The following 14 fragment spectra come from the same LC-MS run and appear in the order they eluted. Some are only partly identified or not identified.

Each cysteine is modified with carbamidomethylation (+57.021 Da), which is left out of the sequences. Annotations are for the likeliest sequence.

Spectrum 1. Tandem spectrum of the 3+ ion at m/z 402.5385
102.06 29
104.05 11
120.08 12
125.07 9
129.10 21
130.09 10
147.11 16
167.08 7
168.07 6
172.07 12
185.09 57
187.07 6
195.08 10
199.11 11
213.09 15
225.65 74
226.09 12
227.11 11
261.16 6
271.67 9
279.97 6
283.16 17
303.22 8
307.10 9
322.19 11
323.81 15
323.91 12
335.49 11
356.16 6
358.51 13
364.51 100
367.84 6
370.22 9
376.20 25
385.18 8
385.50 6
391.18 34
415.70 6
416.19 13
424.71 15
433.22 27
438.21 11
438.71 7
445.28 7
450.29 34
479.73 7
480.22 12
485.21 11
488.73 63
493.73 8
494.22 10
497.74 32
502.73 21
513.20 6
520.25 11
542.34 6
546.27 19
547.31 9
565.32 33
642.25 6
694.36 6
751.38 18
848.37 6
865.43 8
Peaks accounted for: {"147.11": "y1", "261.16": "y2", "445.28": "y4", "542.34": "y5", "271.67": "y5++", "129.10": "y1-H2O", "130.09": "y1-NH3", "104.05": "imm M"}
Plausible peptides:
* MDKSDSPALNK: 0.90
Cleavages seen: 4 of 10
Protein match: Small ribosomal subunit protein uS12 (rpsL, A0AAW9K7T0)
Protein positions: 16-26
Protein's organism: Carnobacterium maltaromaticum
Observed mass: 1204.594 Da
Probably co-isolated: DPENGEDFRK (3+), giving b2 213.09, y2 303.22, y3 450.29, y4 565.32, b6 642.25, y5 694.36, y6 751.38, y7 865.43

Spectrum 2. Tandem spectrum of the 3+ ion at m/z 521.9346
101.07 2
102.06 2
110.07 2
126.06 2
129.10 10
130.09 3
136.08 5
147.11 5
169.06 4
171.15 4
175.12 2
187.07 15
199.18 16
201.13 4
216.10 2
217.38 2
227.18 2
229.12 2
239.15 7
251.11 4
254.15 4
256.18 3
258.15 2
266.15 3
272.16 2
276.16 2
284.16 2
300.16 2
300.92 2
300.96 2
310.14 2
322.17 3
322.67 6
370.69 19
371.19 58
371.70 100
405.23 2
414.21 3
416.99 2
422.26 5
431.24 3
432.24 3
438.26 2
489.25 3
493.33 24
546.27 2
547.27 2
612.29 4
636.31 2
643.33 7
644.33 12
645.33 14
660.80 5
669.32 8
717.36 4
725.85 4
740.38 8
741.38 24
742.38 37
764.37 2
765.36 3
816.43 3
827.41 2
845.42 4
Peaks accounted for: {"147.11": "y1", "276.16": "y2", "636.31": "y5", "765.36": "y6", "612.29": "y10++", "669.32": "y11++", "725.85": "y12++", "227.18": "b2", "129.10": "y1-H2O", "130.09": "y1-NH3", "258.15": "y2-H2O", "310.14": "y5-NH3++", "660.80": "y11-NH3++", "199.18": "a2", "102.06": "imm E"}
Plausible peptides:
* LINSENKECTVEK: 0.90
Cleavages seen: 7 of 12
Protein match: MerR family transcriptional regulator (RAK27_05960, A0AAW9JXH4)
Protein positions: 74-86
Protein's organism: Carnobacterium maltaromaticum
Observed mass: 1562.782 Da

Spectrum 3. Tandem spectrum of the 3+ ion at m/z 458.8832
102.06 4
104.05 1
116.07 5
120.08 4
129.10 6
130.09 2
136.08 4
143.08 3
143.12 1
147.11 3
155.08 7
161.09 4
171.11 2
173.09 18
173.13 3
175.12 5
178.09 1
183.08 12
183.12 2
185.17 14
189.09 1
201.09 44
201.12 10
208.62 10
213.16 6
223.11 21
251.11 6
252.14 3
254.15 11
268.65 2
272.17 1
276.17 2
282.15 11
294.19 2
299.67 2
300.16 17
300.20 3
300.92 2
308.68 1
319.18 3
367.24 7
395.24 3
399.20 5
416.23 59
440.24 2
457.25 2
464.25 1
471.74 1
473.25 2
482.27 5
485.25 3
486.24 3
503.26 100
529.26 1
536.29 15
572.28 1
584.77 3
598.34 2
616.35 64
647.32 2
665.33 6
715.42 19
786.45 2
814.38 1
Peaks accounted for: {"147.11": "y1", "294.19": "y2", "457.25": "y3", "572.28": "y4", "814.38": "y6", "471.74": "y7++", "529.26": "y8++", "189.09": "b2", "129.10": "y1-H2O", "130.09": "y1-NH3", "584.77": "y9-H2O++", "161.09": "a2", "102.06": "imm E", "120.08": "imm F", "136.08": "imm Y"}
Plausible peptides:
* STEDKNQDYFK: 0.90
Cleavages seen: 8 of 10
Protein match: DNA mismatch repair protein MutL (mutL, A0AAW9K099)
Protein positions: 389-399
Protein's organism: Carnobacterium maltaromaticum
Observed mass: 1373.628 Da

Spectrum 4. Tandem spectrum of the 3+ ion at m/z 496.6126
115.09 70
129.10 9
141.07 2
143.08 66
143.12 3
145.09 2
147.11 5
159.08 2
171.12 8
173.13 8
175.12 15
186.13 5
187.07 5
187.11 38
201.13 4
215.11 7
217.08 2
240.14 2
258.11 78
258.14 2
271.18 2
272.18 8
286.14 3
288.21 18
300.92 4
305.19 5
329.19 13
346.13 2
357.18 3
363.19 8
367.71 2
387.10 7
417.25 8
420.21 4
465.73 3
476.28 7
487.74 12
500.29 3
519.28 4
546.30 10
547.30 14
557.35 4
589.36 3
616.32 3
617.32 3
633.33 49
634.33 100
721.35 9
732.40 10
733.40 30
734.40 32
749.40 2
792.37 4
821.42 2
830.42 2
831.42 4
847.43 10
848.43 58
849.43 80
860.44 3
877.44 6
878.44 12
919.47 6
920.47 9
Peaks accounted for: no ion series assigned
Plausible peptides: no peptide assigned
Observed mass: 1486.816 Da

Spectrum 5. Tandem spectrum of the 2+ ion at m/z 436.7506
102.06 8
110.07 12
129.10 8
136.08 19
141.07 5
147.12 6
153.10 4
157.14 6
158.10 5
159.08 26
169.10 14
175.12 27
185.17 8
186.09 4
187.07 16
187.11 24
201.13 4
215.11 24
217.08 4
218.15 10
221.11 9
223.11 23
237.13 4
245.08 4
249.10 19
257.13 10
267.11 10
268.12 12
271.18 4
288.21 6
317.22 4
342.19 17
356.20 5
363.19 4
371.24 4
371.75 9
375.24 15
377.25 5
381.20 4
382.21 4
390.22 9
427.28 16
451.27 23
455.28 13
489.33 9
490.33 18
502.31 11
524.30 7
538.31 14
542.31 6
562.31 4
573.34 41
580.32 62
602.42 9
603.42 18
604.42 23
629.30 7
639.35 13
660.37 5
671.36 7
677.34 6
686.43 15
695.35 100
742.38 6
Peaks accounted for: {"147.12": "y1", "218.15": "y2", "317.22": "y3", "502.31": "y5", "573.34": "y6", "686.43": "y7", "187.07": "b2", "129.10": "y1-H2O", "201.13": "y2-NH3", "159.08": "a2"}
Plausible peptides:
* DAIANAVAK: 0.99
Cleavages seen: 6 of 8
Protein match: CAP-Gly protein (RAK27_13375, A0AAW9K871)
Protein positions: 240-248
Protein's organism: Carnobacterium maltaromaticum
Observed mass: 871.487 Da
Probably co-isolated: RGAGISETYTVR (3+), giving y1 175.12, b4 342.19, y3 375.24, b5 455.28, y4 538.31, b6 542.31, y5 639.35, b7 671.36

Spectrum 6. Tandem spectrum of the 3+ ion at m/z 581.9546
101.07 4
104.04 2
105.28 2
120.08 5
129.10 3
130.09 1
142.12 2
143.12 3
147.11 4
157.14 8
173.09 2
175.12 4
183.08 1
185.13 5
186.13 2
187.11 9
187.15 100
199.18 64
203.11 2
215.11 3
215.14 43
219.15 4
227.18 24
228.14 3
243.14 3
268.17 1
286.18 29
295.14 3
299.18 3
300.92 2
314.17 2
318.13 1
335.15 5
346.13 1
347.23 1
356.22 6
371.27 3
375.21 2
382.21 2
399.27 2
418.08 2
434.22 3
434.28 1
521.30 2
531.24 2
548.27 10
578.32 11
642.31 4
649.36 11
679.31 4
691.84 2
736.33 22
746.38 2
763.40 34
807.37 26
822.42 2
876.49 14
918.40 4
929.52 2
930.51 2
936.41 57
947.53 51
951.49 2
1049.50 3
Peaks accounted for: {"147.11": "y1", "375.21": "y3", "642.31": "y11++", "691.84": "y12++", "215.11": "b2", "129.10": "y1-H2O", "130.09": "y1-NH3", "187.11": "a2", "101.07": "imm Q", "120.08": "imm F"}
Plausible peptides:
* DVFVSEDTGYQKPMK: 0.90
Cleavages seen: 5 of 14
Protein match: YjjG family noncanonical pyrimidine nucleotidase (RAK27_01575, A0AAW9JPT9)
Protein positions: 144-158
Protein's organism: Carnobacterium maltaromaticum
Observed mass: 1742.842 Da
Probably co-isolated: LIEAGMNVCR (2+), giving y1 175.12, b2 227.18, y2 335.15, b3 356.22, y3 434.22, y4 548.27, y5 679.31, y6 736.33, y7 807.37, y8 936.41, y9 1049.50

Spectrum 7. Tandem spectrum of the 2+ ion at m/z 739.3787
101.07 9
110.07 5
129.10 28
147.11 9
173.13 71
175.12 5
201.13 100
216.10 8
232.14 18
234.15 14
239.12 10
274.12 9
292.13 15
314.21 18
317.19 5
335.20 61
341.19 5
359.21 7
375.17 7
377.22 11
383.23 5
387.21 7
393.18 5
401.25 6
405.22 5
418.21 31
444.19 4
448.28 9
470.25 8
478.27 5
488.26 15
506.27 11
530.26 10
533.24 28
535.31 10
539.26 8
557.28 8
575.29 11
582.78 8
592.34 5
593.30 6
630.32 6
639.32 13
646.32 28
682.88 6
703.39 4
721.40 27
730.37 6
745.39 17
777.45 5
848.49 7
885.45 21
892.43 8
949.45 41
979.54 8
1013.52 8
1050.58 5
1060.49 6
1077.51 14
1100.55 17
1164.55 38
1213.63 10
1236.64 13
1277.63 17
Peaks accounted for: {"175.12": "y1", "232.14": "y2", "418.21": "y4", "533.24": "y5", "646.32": "y6", "745.39": "y7", "892.43": "y8", "949.45": "y9", "1077.51": "y10", "539.26": "y10++", "1164.55": "y11", "582.78": "y11++", "1277.63": "y12", "639.32": "y12++", "201.13": "b2", "314.21": "b3", "401.25": "b4", "885.45": "y9-CH4SO", "1013.52": "y10-CH4SO", "1060.49": "y10-NH3", "530.26": "y10-H2O++", "1213.63": "y12-CH4SO", "630.32": "y12-H2O++", "383.23": "b4-H2O", "1100.55": "b11-NH3", "173.13": "a2", "730.37": "parent-H2O++", "216.10": "internal SQ", "101.07": "imm Q"}
Plausible peptides:
* TVLSQGM[Oxidation]VLDGEGR: 0.99
Cleavages seen: 11 of 13
Observed mass: 1476.743 Da
Probably co-isolated: IKDAAMASTITLSR (2+), giving y7 777.45, y8 848.49, y9 979.54, y10 1050.58, y12 1236.64

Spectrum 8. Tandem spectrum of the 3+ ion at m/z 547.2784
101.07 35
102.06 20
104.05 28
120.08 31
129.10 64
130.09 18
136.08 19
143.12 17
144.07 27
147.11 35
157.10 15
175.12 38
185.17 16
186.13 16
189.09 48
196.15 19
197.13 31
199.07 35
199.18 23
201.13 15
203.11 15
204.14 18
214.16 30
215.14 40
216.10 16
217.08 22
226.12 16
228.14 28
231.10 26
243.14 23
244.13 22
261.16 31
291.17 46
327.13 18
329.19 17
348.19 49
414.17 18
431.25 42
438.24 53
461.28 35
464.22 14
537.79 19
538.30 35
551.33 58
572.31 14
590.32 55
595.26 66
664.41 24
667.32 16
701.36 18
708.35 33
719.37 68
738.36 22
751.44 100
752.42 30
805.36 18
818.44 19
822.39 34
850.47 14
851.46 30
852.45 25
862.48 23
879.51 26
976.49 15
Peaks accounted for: {"147.11": "y1", "261.16": "y2", "348.19": "y3", "461.28": "y4", "590.32": "y5", "719.37": "y6", "818.44": "y7", "244.13": "b2", "464.22": "b4", "595.26": "b5", "708.35": "b6", "822.39": "b7", "129.10": "y1-H2O", "130.09": "y1-NH3", "572.31": "y5-H2O", "701.36": "y6-H2O", "226.12": "b2-H2O", "805.36": "b7-NH3", "738.36": "b13-H2O++", "102.06": "imm E", "104.05": "imm M", "136.08": "imm Y"}
Plausible peptides:
* KDYGMLNVEELSNK: 0.99
Cleavages seen: 11 of 13
Protein match: Helix-turn-helix domain-containing protein (RAK27_13735, A0AAW9K681)
Protein positions: 189-202
Protein's organism: Carnobacterium maltaromaticum
Observed mass: 1638.813 Da

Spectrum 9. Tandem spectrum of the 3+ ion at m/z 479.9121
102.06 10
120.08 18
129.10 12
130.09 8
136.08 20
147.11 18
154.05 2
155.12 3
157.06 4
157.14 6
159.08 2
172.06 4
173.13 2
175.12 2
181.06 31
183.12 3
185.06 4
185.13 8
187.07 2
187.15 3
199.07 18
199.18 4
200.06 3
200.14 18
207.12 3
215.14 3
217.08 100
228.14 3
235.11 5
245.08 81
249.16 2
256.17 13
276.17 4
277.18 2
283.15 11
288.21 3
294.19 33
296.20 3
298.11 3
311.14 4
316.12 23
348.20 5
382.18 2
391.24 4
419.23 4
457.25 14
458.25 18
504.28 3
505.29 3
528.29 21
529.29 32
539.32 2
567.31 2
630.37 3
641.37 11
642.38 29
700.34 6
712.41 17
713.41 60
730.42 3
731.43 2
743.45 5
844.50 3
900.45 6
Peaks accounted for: {"147.11": "y1", "700.34": "y6", "900.45": "y8", "228.14": "b2", "130.09": "y1-NH3", "200.14": "a2", "120.08": "imm F", "136.08": "imm Y"}
Plausible peptides:
* NIFYSLSDDHVK: 0.90
Cleavages seen: 4 of 11
Protein match: Metalloregulator ArsR/SmtB family transcription factor (RAK27_07740, A0AAW9K5N7)
Protein positions: 90-101
Protein's organism: Carnobacterium maltaromaticum
Observed mass: 1436.714 Da

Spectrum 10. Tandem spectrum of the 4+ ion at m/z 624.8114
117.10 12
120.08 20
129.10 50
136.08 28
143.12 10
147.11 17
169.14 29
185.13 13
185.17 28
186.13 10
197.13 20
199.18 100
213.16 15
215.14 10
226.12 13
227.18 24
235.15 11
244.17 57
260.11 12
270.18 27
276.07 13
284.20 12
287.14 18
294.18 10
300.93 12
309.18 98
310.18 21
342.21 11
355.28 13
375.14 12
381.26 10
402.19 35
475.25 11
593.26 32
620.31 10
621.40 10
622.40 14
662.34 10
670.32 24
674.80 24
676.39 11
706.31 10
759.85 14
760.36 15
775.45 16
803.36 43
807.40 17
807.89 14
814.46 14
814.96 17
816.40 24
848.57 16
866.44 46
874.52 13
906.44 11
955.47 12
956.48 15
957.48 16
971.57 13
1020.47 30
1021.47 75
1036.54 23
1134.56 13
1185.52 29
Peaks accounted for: {"475.25": "y3", "1185.52": "y9", "593.26": "y9++", "674.80": "y10++", "759.85": "y12++", "816.40": "y13++", "186.13": "b2", "807.40": "y13-H2O++", "807.89": "y13-NH3++", "620.31": "parent-H2O++++", "136.08": "imm Y", "760.36": "y12++ 13C"}
Plausible peptides:
* GKNGSPQPVLAVYPTHEMDWNR: 0.90
Cleavages seen: 6 of 21
Protein match: Acyl-CoA synthetase (RAK27_14900, A0AAW9JZ88)
Protein positions: 444-465
Protein's organism: Carnobacterium maltaromaticum
Observed mass: 2495.216 Da

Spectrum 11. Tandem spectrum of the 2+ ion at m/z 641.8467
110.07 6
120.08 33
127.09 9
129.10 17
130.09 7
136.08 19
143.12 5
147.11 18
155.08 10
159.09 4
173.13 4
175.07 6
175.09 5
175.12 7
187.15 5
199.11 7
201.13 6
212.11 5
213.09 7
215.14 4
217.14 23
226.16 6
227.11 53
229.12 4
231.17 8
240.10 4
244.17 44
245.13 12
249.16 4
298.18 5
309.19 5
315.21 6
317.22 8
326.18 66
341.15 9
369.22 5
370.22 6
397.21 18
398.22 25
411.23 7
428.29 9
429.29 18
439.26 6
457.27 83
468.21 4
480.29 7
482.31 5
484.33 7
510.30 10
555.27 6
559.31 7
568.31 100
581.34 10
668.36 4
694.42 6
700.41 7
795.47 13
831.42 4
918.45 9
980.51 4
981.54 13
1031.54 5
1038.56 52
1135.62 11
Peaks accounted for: {"147.11": "y1", "317.22": "y3", "480.29": "y4", "581.34": "y5", "694.42": "y6", "795.47": "y7", "981.54": "y9", "1038.56": "y10", "1135.62": "y11", "568.31": "y11++", "245.13": "b2", "129.10": "y1-H2O", "130.09": "y1-NH3", "559.31": "y11-H2O++", "217.14": "a2", "212.11": "internal PGG", "341.15": "internal PGGE", "120.08": "imm F", "136.08": "imm Y"}
Plausible peptides:
* FPGGETLTYGLK: 0.99
Cleavages seen: 9 of 11
Observed mass: 1281.679 Da

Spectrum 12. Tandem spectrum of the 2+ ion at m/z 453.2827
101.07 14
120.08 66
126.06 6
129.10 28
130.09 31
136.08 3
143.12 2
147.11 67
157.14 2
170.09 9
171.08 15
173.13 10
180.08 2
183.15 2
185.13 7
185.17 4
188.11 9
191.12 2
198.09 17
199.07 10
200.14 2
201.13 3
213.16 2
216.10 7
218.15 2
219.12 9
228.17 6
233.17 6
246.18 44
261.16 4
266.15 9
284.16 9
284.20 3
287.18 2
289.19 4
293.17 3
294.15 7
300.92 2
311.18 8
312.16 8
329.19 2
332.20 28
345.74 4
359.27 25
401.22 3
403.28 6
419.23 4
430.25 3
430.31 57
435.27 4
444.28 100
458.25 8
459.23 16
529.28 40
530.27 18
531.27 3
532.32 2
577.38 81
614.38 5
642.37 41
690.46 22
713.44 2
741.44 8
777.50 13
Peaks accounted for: {"147.11": "y1", "246.18": "y2", "359.27": "y3", "430.31": "y4", "577.38": "y5", "289.19": "y5++", "690.46": "y6", "345.74": "y6++", "777.50": "y7", "216.10": "b2", "329.19": "b3", "129.10": "y1-H2O", "130.09": "y1-NH3", "228.17": "y2-H2O", "198.09": "b2-H2O", "199.07": "b2-NH3", "311.18": "b3-H2O", "312.16": "b3-NH3", "458.25": "b4-H2O", "459.23": "b4-NH3", "529.28": "b5-H2O", "642.37": "b6-H2O", "741.44": "b7-H2O", "101.07": "a1", "188.11": "a2", "444.28": "parent-H2O++", "157.14": "internal AL-CO", "173.13": "internal SI-CO", "185.13": "internal AL", "185.17": "internal LV-CO", "191.12": "internal FA-CO", "201.13": "internal SI", "213.16": "internal LV", "219.12": "internal FA", "233.17": "internal IF-CO", "261.16": "internal IF", "284.20": "internal ALV", "332.20": "internal IFA", "419.23": "internal SIFA", "120.08": "imm F"}
Plausible peptides:
* QSIFALVK: 0.99
Cleavages seen: 7 of 7
Protein match: Amino acid ABC transporter substrate-binding protein/permease (RAK27_02840, A0AAW9K1D5)
Protein positions: 263-270
Protein's organism: Carnobacterium maltaromaticum
Observed mass: 904.551 Da

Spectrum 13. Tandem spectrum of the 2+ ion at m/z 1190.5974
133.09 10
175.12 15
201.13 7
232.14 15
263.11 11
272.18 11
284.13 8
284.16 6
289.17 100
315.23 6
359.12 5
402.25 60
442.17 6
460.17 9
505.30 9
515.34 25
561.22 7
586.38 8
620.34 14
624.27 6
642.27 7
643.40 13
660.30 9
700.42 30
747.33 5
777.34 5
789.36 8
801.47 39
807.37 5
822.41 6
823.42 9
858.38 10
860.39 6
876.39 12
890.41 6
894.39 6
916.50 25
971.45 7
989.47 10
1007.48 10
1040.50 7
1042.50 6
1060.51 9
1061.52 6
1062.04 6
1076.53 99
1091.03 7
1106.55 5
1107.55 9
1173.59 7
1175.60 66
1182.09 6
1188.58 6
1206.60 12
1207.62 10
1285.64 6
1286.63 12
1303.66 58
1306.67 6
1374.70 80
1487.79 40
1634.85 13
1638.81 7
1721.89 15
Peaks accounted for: {"175.12": "y1", "232.14": "y2", "289.17": "y3", "402.25": "y4", "515.34": "y5", "643.40": "y7", "700.42": "y8", "801.47": "y9", "916.50": "y10", "1076.53": "y11", "1175.60": "y12", "1303.66": "y13", "1374.70": "y14", "1487.79": "y15", "1634.85": "y16", "1721.89": "y17", "201.13": "b2", "1285.64": "y13-H2O", "284.16": "b3-H2O", "876.39": "b9-NH3", "989.47": "b10-NH3", "1060.51": "b11-NH3", "1188.58": "b12-NH3", "1182.09": "parent-NH3++"}
Plausible peptides:
* VTTGNGESFLAQVCDTGGAIIGGR: 0.99
Cleavages seen: 17 of 23
Protein match: 3D domain-containing protein (RAK27_03570, A0AAW9JQH2)
Protein positions: 197-220
Protein's organism: Carnobacterium maltaromaticum
Observed mass: 2379.180 Da

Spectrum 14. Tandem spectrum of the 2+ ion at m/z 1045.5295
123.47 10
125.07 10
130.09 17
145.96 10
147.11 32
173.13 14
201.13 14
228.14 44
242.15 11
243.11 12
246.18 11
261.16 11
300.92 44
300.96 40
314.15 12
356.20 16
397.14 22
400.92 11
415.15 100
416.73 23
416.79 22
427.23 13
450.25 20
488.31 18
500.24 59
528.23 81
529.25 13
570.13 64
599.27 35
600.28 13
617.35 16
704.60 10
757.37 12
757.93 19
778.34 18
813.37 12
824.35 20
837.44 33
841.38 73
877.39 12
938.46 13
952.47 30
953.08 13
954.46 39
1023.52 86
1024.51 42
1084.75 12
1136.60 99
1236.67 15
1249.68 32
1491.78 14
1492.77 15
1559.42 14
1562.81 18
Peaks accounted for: {"147.11": "y1", "246.18": "y2", "488.31": "y4", "617.35": "y5", "837.44": "y7", "952.47": "y8", "1023.52": "y9", "1136.60": "y10", "1249.68": "y11", "1491.78": "y13", "1562.81": "y14", "415.15": "b4", "528.23": "b5", "599.27": "b6", "841.38": "b8", "954.46": "b9", "130.09": "y1-NH3", "397.14": "b4-H2O", "824.35": "b8-NH3", "500.24": "a5", "242.15": "internal QI", "243.11": "internal NQ", "314.15": "internal ANQ", "356.20": "internal NQI", "427.23": "internal IANQ"}
Plausible peptides:
* [Gln->pyro-Glu]-QTSDIANQIIADGYEELVK: 0.99
Cleavages seen: 12 of 18
Protein match: Glycerol kinase (glpK, A0AAW9JWM7)
Protein positions: 107-125
Protein's organism: Carnobacterium maltaromaticum
Observed mass: 2089.044 Da

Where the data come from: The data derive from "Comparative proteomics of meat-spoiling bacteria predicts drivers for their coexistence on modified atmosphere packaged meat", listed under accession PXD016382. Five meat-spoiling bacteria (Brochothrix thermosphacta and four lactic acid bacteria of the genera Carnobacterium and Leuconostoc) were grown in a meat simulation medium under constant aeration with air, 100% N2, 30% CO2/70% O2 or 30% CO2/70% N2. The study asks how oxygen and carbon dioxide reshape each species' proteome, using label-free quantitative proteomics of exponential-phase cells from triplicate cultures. Recorded for this sample: material: bacterial cells; medium: meat simulation medium; time: exponential growth phase. The digest was prepared with trypsin. The fragmentation method was HCD, and the measurements were made on Q Exactive HF-X.